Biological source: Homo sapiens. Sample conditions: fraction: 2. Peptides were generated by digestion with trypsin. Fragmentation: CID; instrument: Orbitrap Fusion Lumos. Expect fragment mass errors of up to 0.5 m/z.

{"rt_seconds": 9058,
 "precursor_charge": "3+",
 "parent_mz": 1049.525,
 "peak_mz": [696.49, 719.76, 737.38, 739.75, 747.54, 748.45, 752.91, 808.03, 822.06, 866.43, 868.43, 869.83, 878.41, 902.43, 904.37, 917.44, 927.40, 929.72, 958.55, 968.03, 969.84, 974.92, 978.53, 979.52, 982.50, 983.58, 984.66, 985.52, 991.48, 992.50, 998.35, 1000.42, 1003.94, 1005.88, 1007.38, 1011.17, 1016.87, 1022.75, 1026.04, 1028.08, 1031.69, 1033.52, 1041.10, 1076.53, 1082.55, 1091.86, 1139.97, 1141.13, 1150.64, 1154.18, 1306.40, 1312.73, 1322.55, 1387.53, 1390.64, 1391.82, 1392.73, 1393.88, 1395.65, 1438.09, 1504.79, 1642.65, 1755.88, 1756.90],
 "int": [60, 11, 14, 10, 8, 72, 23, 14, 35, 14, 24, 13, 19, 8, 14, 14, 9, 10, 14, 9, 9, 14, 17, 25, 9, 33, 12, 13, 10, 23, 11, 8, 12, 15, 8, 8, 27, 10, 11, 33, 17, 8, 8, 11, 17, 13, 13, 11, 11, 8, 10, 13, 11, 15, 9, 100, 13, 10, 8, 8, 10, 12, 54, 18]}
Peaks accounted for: 1391.82 (y10); 748.45 (b11^2+); 696.49 (y10^2+); 1755.88 (b13); 822.06 (b12^2+); 1028.08 (b16^2+); 983.58 (b6); 979.52 (y6); 868.43 (b5); 752.91 (y11^2+); 878.41 (b13^2+); 1756.90 (b13 isotope); 1082.55 (y17^2+); 737.38 (y4); 866.43 (y5); 1392.73 (y10 isotope); 1312.73 (b21^2+); 1139.97 (y18^2+); 1642.65 (b12); 1504.79 (y11); 927.40 (b14^2+); 1033.52 (y16^2+)
Sequence: (tmt)-VFQTYDPEDNGFIPDSLLEDVM(ox)K(tmt)
How sure: highly likely, 90%
Mods: a TMT 6/10/11-plex tag on the N-terminus, oxidation on M22 and a TMT 6/10/11-plex tag on K23
Chemical formula: C136[13C]8H218N28[15N]2O46S
Calculated monoisotopic mass: 3145.5571 Da
Intensity explained: 56%
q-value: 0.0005
Protein: Ubiquitin carboxyl-terminal hydrolase MINDY-3 (MINDY3, Q9H8M7)
Residues: 311-333
Protein's organism: Homo sapiens
Order not fixed by the main ion series: V1-Y5, E8-G11, D15-S16, D20-V21, M22-K23